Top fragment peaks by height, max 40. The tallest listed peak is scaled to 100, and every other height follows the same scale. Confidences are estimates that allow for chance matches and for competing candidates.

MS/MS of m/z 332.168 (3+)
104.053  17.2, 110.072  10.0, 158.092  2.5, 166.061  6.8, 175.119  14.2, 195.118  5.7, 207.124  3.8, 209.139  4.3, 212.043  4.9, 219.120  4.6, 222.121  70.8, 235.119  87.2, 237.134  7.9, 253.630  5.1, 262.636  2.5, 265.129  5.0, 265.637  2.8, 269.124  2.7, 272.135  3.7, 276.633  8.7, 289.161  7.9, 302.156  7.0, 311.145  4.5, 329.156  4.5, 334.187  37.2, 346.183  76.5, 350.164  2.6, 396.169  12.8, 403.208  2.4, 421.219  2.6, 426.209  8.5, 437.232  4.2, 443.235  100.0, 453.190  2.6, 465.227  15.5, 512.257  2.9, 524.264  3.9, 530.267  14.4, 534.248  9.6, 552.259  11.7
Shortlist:
  PHVMSPGNR | 0.99
Molecular formula: C41H67N15O12S
Share of listed intensity explained: 89%
Backbone bonds with an ion: 7 of 8
Protein: Atrophin-1 (ATN1, P54259)
Precursor neutral mass: 993.482 Da
Residues the ladder does not order: P1-H2
Assignments: 104.053: imm M | 110.072: imm H | 158.092: y1-NH3 | 175.119: y1 | 207.124: a2 | 209.139: int HV-CO | 222.121: y4++ | 235.119: b2 | 237.134: int HV | 265.637: y5++ | 269.124: int PGN | 272.135: y2-NH3 | 276.633: b5++ | 289.161: y2 | 329.156: y3-NH3 | 334.187: b3 | 346.183: y3 | 426.209: y4-NH3 | 437.232: a4 | 443.235: y4 | 465.227: b4 | 512.257: y5-H2O | 524.264: a5 | 530.267: y5 | 534.248: b5-H2O | 552.259: b5

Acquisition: The origin of the sample is Homo sapiens. Experimental condition: strain: U2OS; material: cells; extract: SUMO-modified peptides enriched; method: Q Exactive HF, fractionated; fraction: fraction 5. Protein cleavage by trypsin. Fragmentation = HCD.